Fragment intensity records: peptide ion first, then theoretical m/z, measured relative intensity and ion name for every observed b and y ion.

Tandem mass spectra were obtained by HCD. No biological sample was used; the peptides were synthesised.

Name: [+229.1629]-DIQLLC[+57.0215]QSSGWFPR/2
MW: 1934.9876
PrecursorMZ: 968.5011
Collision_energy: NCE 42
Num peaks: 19
175.119 13 y1
272.172 21 y2
345.197 100 b1
419.240 6 y3
458.281 29 b2
586.340 48 b3
605.319 2 y4
662.341 3 y5
699.424 22 b4
749.373 3 y6
812.508 12 b5
836.405 3 y7
964.464 2 y8
972.539 3 b6
1100.597 1 b7
1124.494 3 y9
1237.578 3 y10
1350.662 2 y11
1591.805 1 y13

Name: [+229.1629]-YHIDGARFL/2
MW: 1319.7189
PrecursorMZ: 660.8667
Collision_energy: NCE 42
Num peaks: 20
132.102 3 y1
279.170 11 y2
379.705 17 b4²⁺
393.234 52 b1
408.216 25 b5²⁺
435.271 5 y3
443.735 4 b6²⁺
464.754 2 y8²⁺
506.309 3 y4
521.785 7 b7²⁺
530.292 58 b2
563.330 100 y5
595.319 1 b8²⁺
643.377 10 b3
678.357 14 y6
758.403 22 b4
791.441 8 y7
815.425 10 b5
886.462 7 b6
928.500 10 y8

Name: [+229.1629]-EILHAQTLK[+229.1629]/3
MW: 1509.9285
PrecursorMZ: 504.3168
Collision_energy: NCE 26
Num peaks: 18
359.213 5 b1
359.737 5 y4²⁺
361.724 100 b4²⁺
376.276 45 y1
395.255 3 y5²⁺
397.242 52 b5²⁺
461.271 62 b6²⁺
463.785 13 y6²⁺
472.297 11 b2
489.360 42 y2
511.795 24 b7²⁺
568.337 7 b8²⁺
585.381 70 b3
590.407 80 y3
718.466 44 y4
722.440 26 b4
789.503 31 y5
793.477 13 b5

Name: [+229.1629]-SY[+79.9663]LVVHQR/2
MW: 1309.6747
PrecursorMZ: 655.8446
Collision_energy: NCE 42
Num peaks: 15
175.119 100 y1
303.178 21 y2
317.202 16 b1
440.236 26 y3
504.759 2 b6²⁺
539.305 15 y4
560.232 12 b2
568.789 3 b7²⁺
638.373 7 y5
673.316 36 b3
751.457 4 y6
772.384 43 b4
871.453 31 b5
994.487 2 y7
1008.512 2 b6

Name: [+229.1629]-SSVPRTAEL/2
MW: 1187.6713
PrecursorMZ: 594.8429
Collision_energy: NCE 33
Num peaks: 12
132.102 6 y1
261.145 8 y2
317.202 18 b1
378.732 34 b5²⁺
404.234 13 b2
429.256 12 b6²⁺
464.774 10 b7²⁺
503.303 73 b3
529.296 100 b8²⁺
686.383 23 y6
785.452 5 y7
872.484 18 y8